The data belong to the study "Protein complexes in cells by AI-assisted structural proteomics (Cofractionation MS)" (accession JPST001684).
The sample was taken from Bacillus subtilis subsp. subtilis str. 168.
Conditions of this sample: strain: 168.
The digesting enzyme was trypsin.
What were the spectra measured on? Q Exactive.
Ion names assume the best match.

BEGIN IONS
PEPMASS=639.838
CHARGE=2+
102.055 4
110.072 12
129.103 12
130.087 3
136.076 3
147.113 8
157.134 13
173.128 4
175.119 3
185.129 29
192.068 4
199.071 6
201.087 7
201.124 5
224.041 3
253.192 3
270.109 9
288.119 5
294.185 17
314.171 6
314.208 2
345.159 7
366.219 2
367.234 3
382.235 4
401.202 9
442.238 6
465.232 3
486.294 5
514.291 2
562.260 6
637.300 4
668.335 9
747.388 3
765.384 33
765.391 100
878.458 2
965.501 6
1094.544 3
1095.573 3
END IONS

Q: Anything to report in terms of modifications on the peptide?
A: No reportable modification.

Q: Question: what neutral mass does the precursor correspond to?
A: The neutral mass is 1277.661 Da, from (m/z − 1.00728) × 2.

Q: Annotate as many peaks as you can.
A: {"147.113": "y1 +K", "442.238": "y4 +THG", "668.335": "y6 +PE", "765.391": "y7 +P", "878.458": "y8 +L", "965.501": "y9 +S", "1094.544": "y10 +E", "185.129": "b2 +IA", "314.171": "b3 +E", "401.202": "b4 +S", "514.291": "b5 +L", "129.103": "y1-H2O", "130.087": "y1-NH3", "747.388": "y7-H2O", "157.134": "a2", "486.294": "a5", "173.128": "internal-SL-CO", "201.087": "internal-AE", "201.124": "internal-SL", "270.109": "internal-AES-H2O", "288.119": "internal-AES", "562.260": "internal-PPETH", "102.055": "E immonium", "110.072": "H immonium"}

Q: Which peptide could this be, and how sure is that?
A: IAESLPPETHGK (confidence 99%)

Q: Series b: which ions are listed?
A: b2, b3, b4 and b5.

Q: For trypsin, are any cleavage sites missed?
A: No.

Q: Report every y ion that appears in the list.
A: y1, y4, y6, y7, y8, y9 and y10.

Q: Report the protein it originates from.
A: tRNA (mnm(5)s(2)U34)-methyltransferase (mnmM, O34614), residues 83 to 94; number of other genes with the same peptide: 1.